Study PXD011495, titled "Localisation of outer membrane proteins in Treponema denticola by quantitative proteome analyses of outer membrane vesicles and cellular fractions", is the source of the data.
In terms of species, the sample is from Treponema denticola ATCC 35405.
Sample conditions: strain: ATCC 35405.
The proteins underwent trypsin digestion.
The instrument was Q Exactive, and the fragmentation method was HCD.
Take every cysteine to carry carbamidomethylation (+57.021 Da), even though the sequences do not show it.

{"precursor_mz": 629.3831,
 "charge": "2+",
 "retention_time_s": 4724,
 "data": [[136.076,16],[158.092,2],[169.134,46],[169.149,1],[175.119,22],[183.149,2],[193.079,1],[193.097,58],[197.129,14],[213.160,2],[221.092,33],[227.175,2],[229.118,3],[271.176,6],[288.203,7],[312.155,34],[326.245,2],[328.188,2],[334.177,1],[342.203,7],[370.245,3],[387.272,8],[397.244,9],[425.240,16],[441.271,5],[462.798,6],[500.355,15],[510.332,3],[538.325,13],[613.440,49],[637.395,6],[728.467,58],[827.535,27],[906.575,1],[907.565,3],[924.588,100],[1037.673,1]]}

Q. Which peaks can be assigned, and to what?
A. immonium Y (136.076), y1-NH3+ (158.092), int(PV-CO) (169.134), y1+ (175.119), a2+ (193.097), int(PV) (197.129), int(LV) (213.160), b2+ (221.092), int(IL) (227.175), int(DI) (229.118), y2-NH3+ (271.176), y2+ (288.203), int(PVD) (312.155), int(ILV) (326.245), int(VDI) (328.188), b3+ (334.177), int(DIL) (342.203), y3-NH3+ (370.245), y3+ (387.272), int(IPVD) (425.240), int(VDIL) (441.271), y8++ (462.798), y4+ (500.355), y9-H2O++ (510.332), int(PVDIL) (538.325), y5+ (613.440), int(PVDILV) (637.395), y6+ (728.467), y7+ (827.535), y8-H2O+ (906.575), y8-NH3+ (907.565), y8+ (924.588), y9+ (1037.673)

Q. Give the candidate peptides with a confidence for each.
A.
#1 GYIPVDILVIR | confident

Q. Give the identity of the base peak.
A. The ion y8+ gives the peak at m/z 924.588; it corresponds to the last 8 residues (PVDILVIR), charge 1+.